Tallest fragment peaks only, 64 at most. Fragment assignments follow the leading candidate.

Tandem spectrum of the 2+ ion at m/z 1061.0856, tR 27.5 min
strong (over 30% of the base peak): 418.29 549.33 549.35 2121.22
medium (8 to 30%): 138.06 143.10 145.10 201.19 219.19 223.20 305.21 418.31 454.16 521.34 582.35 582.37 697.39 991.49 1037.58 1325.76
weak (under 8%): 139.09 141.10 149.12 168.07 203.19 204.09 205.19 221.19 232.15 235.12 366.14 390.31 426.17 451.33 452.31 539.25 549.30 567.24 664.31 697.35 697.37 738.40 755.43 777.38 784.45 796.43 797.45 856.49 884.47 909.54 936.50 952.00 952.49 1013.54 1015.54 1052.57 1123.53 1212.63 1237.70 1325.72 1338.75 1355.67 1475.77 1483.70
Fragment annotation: y3 +DMK[+304.2054] at 697.39 | y5 +IV at 909.54 | y6 +Q at 1037.58 | y9 +TEA at 1338.75 | y10 +H at 1475.77 | y10^2 at 738.40 | b1 +[+304.2054]-I at 418.29 | b2 +M at 549.33 | b6 at 1013.54 | b8 +AQ at 1212.63 | b9 +I at 1325.72 | a1 at 390.31 | a2 at 521.34 | precursor-17^2 at 1052.57 | PHTEAQ internal at 664.31 | cleaved tag at 305.21
Possible sequences:
  [+304.2054]-IMPHTEAQIVDMK[+304.2054], confident
PTMs: an iTRAQ 8-plex tag on the N-terminus and an iTRAQ 8-plex tag on K13
Elemental formula: C79[13C]14H157N23[15N]2O26S2
Calculated mass: 2120.1583 Da
Bonds covered: 9 of 12
Protein's organism: Felis catus
Order not shown by the fragments: T5-E6, D11-K13

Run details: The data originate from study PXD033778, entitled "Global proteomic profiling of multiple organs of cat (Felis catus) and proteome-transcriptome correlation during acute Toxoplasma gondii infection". The sample analysed here came from Felis catus. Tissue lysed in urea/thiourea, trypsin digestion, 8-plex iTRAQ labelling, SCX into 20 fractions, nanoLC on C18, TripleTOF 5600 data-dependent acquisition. Experimental condition: time: 7 days post-infection. For digestion, trypsin was used. Analysis was carried out on TripleTOF 5600.